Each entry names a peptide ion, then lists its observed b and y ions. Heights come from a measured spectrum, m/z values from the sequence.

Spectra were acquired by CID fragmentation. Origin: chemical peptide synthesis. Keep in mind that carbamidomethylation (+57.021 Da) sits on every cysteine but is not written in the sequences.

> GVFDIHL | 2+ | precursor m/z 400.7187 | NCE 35
157.097	24	b2
269.161	3	y2
304.166	6	b3
322.674	16	y5^2
372.208	5	y6^2
382.245	7	y3
419.193	2	b4
497.272	10	y4
532.277	2	b5
644.340	100	y5
669.336	2	b6

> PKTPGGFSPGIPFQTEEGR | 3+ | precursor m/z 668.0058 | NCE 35
226.155	3	b2
232.140	4	y2
245.616	4	y4^2
327.203	6	b3
361.183	4	y3
386.703	2	b8^2
424.255	2	b4
433.704	2	y7^2
463.740	4	b10^2
482.230	89	y8^2
490.226	7	y4
520.282	21	b11^2
538.298	4	b6
567.283	1	y10^2
568.809	4	b12^2
591.273	21	y5
615.809	15	y11^2
642.343	4	b13^2
659.325	5	y12^2
685.367	9	b7
706.372	6	b14^2
719.332	20	y6
732.859	2	y13^2
756.896	2	b15^2
761.370	1	y14^2
772.399	15	b8
821.417	4	b16^2
838.407	9	y16^2
866.400	15	y7
869.452	3	b9
885.938	6	b17^2
888.931	4	y17^2
914.449	1	b18^2
926.473	8	b10
952.979	1	y18^2
963.453	100	y8
1039.557	67	b11
1133.559	1	y10
1230.611	2	y11

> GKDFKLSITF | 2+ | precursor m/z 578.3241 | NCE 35
166.086	4	y1
186.124	17	b2
267.134	52	y2
301.151	15	b3
345.203	2	b6^2
354.718	2	y6^2
380.218	4	y3
388.719	2	b7^2
428.252	2	y7^2
445.261	5	b8^2
448.219	36	b4
467.250	10	y4
485.766	5	y8^2
495.785	78	b9^2
549.813	30	y9^2
689.398	40	b6
708.429	31	y6
776.430	17	b7
855.497	47	y7
889.514	82	b8
970.524	100	y8
990.562	26	b9

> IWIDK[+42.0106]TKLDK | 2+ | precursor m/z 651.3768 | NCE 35
262.140	5	y2
300.171	39	b2
375.224	9	y3
387.740	2	y6^2
413.255	3	b3
445.253	2	y7^2
501.795	21	y8^2
503.319	5	y4
520.811	1	b8^2
528.282	5	b4
578.324	3	b9^2
594.835	53	y9^2
604.366	11	y5
698.387	3	b5
774.472	21	y6
799.435	3	b6
889.499	50	y7
927.530	7	b7
1002.583	100	y8
1040.614	14	b8
1155.641	22	b9
1188.662	3	y9